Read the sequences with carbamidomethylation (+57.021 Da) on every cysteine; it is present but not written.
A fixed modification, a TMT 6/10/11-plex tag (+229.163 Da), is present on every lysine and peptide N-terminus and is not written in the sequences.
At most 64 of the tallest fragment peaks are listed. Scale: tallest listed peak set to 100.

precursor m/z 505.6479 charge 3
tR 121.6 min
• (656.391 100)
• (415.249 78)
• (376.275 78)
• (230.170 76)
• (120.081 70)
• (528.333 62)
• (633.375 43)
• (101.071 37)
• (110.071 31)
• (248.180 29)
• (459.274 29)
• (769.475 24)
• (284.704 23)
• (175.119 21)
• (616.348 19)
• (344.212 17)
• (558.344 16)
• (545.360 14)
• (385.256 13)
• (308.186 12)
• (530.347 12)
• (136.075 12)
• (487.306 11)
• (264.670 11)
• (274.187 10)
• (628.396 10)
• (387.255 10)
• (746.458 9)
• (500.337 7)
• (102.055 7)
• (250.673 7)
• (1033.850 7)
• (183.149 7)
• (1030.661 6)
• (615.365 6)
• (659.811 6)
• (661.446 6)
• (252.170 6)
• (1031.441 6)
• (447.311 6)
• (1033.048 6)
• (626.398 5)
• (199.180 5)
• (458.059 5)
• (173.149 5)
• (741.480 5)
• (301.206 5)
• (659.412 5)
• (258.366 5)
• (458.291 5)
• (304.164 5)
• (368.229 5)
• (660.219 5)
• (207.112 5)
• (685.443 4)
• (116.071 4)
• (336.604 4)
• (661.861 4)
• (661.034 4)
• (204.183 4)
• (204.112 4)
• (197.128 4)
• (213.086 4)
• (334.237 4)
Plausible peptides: {"NALQLLQEK": "99%"}
PTMs: only the fixed ones
Chemical formula: C62[13C]8H121N15[15N]2O19
Calculated mass: 1513.9234 Da
Explained intensity: 57%
Backbone bonds with an ion: 7 of 8
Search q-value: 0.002
Protein match: CST complex subunit STN1 (Stn1, Q8K2X3)
Precursor neutral mass: 1513.922 Da
Order not shown by the fragments: Q7-E8
Assigned peaks: 101.071: imm. Q; 102.055: imm. E; 230.170: cleaved tag; 308.186: y3-H2O²⁺; 344.212: b1; 376.275: y1; 387.255: a2; 415.249: b2; 487.306: y2-H2O; 500.337: a3; 528.333: b3; 615.365: y3-H2O; 616.348: y3-NH3; 628.396: a4; 633.375: y3; 656.391: b4; 741.480: a5; 746.458: y4; 769.475: b5

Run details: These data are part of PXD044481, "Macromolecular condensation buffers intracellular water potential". Taxon: Mus musculus. Conditions of this sample: material: primary lung fibroblasts; tmt channels: control, hypoosmotic, hyperosmotic, low temperature, high temperature (duplicates) mixed in one run. Proteolysis was carried out with trypsin. Data were collected with HCD fragmentation on Q Exactive.